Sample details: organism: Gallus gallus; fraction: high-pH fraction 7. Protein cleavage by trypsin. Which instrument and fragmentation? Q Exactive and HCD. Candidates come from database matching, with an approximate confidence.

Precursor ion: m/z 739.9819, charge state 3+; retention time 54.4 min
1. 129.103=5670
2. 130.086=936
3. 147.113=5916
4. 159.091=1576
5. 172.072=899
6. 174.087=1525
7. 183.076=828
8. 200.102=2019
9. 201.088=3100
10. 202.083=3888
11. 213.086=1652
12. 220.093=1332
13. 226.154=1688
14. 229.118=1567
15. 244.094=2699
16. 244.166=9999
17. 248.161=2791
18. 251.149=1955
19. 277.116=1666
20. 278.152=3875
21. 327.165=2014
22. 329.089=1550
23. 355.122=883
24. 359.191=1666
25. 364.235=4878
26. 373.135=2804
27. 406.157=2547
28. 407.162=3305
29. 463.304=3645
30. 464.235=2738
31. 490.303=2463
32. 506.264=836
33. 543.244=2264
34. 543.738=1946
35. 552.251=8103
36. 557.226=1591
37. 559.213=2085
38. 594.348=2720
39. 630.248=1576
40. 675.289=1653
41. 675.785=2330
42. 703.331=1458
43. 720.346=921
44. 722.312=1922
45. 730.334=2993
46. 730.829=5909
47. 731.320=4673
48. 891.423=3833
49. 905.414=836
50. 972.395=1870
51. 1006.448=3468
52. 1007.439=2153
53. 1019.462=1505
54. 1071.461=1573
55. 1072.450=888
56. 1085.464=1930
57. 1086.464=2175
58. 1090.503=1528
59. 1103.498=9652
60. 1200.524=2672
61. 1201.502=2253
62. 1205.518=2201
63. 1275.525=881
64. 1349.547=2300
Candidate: GDAEWAQANGDPDGNQQSETK, 0.99
Molecular formula: C89H132N28O39; Calculated monoisotopic mass: 2216.9206 Da; Precursor mass error: +1.5 ppm; Backbone bonds with an ion: 13 of 20
Matched peaks:
ion	m/z
y1	147.11
y2	248.16
y4	464.24
y6	720.35
y8	891.42
y9	1006.45
y10	1103.50
y10(2+)	552.25
y12	1275.53
y14(2+)	730.83
b3	244.09
b4	373.14
b5	559.21
b6	630.25
y1-H2O	129.10
y1-NH3	130.09
y3-H2O	359.19
y6-NH3	703.33
y10-NH3	1086.46
y10-H2O(2+)	543.24
y10-NH3(2+)	543.74
y11-H2O	1200.52
y11-NH3	1201.50
y14-NH3(2+)	722.31
y20-NH3(2+)	1072.45
b4-H2O	355.12
int NG	172.07
int AE-H2O	183.08
int AQ	200.10
int AE	201.09
int DP	213.09
imm(W)	159.09